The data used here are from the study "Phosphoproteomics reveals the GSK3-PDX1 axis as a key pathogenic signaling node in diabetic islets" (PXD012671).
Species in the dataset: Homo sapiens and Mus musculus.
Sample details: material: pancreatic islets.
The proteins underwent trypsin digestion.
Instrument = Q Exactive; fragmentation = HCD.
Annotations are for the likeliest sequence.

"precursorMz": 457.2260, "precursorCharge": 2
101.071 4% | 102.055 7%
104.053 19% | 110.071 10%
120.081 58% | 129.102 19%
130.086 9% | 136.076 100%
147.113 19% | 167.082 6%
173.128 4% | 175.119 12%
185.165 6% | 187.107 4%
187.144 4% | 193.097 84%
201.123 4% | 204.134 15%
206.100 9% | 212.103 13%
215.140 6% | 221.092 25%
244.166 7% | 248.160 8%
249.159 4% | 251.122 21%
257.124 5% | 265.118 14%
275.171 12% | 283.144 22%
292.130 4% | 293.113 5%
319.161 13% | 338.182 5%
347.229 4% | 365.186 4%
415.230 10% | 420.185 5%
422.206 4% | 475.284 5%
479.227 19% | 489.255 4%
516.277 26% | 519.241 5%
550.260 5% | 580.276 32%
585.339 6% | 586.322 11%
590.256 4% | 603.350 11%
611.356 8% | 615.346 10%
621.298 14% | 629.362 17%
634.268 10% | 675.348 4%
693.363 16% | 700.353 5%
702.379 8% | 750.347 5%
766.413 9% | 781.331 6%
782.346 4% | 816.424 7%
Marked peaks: 136.076 -> imm Y | 193.097 -> a2 | 580.276 -> y6 | 516.277 -> y6-CH4SO | 221.092 -> b2 | 129.102 -> y1-H2O | 147.113 -> y1 | 104.053 -> imm M | 479.227 -> y5 | 629.362 -> y7-CH4SO | 693.363 -> y7 | 204.134 -> y2 | 275.171 -> y3 | 415.230 -> y5-CH4SO | 130.086 -> y1-NH3 | 215.140 -> internal-LT | 338.182 -> y7-H2O^2 | 187.144 -> internal-LT-CO | 187.107 -> y2-NH3 | 422.206 -> y4 | 675.348 -> y7-H2O
Best match: GYLTGM[Oxidation]AGK 99%
Modified residues: oxidation on M6
Error: -0.1 ppm
Matched intensity: 54%
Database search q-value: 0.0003
Observed mass: 912.437 Da
Residues the ladder does not order: G1-Y2